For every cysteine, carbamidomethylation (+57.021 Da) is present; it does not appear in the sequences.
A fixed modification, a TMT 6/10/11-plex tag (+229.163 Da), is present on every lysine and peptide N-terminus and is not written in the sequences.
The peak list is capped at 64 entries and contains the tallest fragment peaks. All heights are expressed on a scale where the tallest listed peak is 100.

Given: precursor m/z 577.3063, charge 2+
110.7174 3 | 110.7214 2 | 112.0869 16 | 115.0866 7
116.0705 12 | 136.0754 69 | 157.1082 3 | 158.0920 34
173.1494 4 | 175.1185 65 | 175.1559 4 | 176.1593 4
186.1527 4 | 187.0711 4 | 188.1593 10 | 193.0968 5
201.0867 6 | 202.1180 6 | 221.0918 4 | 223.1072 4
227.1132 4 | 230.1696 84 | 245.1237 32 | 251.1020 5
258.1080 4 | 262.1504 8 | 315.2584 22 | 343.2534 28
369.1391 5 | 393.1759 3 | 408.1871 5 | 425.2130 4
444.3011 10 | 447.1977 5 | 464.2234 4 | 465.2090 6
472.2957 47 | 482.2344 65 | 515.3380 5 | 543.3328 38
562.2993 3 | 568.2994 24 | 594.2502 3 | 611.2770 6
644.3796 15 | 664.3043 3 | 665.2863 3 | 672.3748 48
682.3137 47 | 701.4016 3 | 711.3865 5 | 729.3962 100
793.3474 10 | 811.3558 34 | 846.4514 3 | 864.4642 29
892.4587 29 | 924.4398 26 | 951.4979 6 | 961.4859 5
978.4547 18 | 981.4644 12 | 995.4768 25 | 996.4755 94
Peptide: LEAEGYSR (0.99)
Error: +0.2 ppm
Intensity explained: 78%
Cleavages seen: 7 of 7
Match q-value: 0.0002
Precursor neutral mass: 1152.598 Da
Interpreted peaks:
- Imm-R-NH3, 112.0869
- Imm-Y, 136.0754
- y1-H2O, 157.1082
- y1-NH3, 158.0920
- y1, 175.1185
- internal-EG, 187.0711
- internal-GY-CO, 193.0968
- internal-EA, 201.0867
- internal-GY, 221.0918
- internal-YS-CO, 223.1072
- cleaved tag, 230.1696
- y2-NH3, 245.1237
- internal-YS, 251.1020
- internal-AEG, 258.1080
- y2, 262.1504
- a1, 315.2584
- b1, 343.2534
- y3-NH3, 408.1871
- y3, 425.2130
- a2, 444.3011
- y4-H2O, 464.2234
- y4-NH3, 465.2090
- b2, 472.2957
- y4, 482.2344
- a3, 515.3380
- b3, 543.3328
- prec-H2O++, 568.2994
- y5-NH3, 594.2502
- y5, 611.2770
- a4, 644.3796
- y6-H2O, 664.3043
- y6-NH3, 665.2863
- b4, 672.3748
- y6, 682.3137
- a5, 701.4016
- b5-H2O, 711.3865
- b5, 729.3962
- y7-H2O, 793.3474
- y7, 811.3558
- a6, 864.4642
- b6, 892.4587
- b7-H2O, 961.4859

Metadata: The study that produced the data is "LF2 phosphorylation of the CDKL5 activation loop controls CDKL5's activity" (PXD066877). The specimen is from Chlamydomonas reinhardtii. Conditions of this sample: method: TMT 6-plex, Q Exactive Plus. The protein sample was treated with trypsin for digestion. Dissociation method: HCD.